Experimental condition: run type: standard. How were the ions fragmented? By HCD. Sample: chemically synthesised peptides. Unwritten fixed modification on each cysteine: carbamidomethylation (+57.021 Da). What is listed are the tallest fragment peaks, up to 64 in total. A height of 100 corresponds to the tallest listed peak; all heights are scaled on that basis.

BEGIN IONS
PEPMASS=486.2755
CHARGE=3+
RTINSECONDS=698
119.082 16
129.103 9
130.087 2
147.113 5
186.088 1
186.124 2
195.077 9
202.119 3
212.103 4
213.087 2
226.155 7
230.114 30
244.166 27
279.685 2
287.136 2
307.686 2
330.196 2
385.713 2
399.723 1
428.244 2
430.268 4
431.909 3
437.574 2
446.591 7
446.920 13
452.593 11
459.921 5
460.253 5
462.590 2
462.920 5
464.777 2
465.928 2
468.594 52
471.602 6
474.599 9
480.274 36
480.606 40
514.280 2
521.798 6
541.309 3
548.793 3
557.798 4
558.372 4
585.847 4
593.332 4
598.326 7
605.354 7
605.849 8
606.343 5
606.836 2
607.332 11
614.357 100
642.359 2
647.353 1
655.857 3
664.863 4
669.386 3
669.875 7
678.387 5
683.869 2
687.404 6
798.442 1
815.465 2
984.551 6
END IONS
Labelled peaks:
* 147.113 = y1+
* 244.166 = y2+
* 430.268 = y4+
* 279.685 = y5++
* 687.404 = y6+
* 815.465 = y7+
* 464.777 = y8++
* 521.798 = y9++
* 585.847 = y10++
* 614.357 = y11++
* 678.387 = y12++
* 452.593 = y12+++
* 230.114 = b2+
* 287.136 = b3+
* 642.359 = b6+
* 385.713 = b7++
* 514.280 = b9++
* 557.798 = b10++
* 607.332 = b11++
* 655.857 = b12++
* 129.103 = y1-H2O+
* 130.087 = y1-NH3+
* 226.155 = y2-H2O+
* 798.442 = y7-NH3+
* 399.723 = y7-NH3++
* 605.354 = y11-H2O++
* 605.849 = y11-NH3++
* 669.875 = y12-NH3++
* 212.103 = b2-H2O+
* 213.087 = b2-NH3+
* 548.793 = b10-H2O++
* 598.326 = b11-H2O++
* 202.119 = a2+
* 480.274 = p-H2O+++
* 480.606 = p-NH3+++
* 186.088 = internal-QG
* 186.124 = internal-GK
Peptide call: TQGKNLQEKSVPK
Chance of being right: 99%
Competing matches: n/a
PTMs: none
Elemental formula: C62H109N19O21
Precursor error: +0.1 ppm
Bonds covered: 12 of 12
Precursor neutral mass: 1455.805 Da
Stretches of unproven order: none